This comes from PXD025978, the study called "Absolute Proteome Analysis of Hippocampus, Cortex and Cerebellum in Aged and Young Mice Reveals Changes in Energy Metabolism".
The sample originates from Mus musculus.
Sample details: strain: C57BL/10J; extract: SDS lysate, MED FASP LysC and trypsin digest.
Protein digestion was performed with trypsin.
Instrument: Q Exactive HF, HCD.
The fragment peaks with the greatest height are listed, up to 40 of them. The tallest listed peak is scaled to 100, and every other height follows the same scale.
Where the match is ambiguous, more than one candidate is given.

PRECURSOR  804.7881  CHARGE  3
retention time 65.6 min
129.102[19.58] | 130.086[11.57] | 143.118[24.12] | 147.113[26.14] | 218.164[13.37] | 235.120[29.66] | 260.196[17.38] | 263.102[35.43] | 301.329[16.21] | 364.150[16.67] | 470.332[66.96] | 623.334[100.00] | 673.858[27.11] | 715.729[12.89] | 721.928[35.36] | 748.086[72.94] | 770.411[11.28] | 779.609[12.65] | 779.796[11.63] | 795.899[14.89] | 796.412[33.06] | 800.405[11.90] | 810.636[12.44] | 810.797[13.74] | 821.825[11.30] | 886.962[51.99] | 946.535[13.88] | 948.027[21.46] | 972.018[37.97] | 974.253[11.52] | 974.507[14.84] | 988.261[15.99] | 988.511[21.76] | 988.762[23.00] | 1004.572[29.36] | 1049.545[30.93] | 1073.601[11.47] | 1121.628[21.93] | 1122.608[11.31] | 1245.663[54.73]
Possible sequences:
  GIPHLVTHDARTIRYPDPLIK	high
Mods: none
Formula: C110H178N32O29
Calculated monoisotopic mass: 2411.3437 Da
Mass error: -0.5 ppm
Share of listed intensity explained: 37%
Cleavages seen: 7 of 20
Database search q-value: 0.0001
Measured neutral mass: 2411.342 Da
Assignments: 129.102 is y1-H2O | 130.086 is y1-NH3 | 143.118 is a2 | 147.113 is y1 | 260.196 is y2 | 470.332 is y4 | 721.928 is y12^2+ | 748.086 is y19^3+ | 948.027 is y16^2+ | 972.018 is b17^2+ | 1004.572 is y17^2+ | 1121.628 is y19^2+